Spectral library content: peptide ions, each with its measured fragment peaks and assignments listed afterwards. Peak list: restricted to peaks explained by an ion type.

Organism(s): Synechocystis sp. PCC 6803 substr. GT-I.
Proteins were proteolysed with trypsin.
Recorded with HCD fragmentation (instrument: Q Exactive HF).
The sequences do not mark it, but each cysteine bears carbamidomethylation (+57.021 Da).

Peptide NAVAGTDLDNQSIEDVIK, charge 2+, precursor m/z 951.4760
147.11	13	y1
158.09	30	a2
186.09	61	b2
257.16	16	a3
260.20	10	y2
268.13	10	b3-NH3
285.16	100	b3
356.19	13	b4
603.33	21	y5
803.45	26	y7
1045.55	25	y9
1160.58	35	y10
1273.67	22	y11
1388.69	26	y12
1489.73	10	y13
1529.74	12	y14-NH3
1546.76	56	y14
1599.79	12	y15-H2O
1617.80	75	y15
Confidence: secure, 99%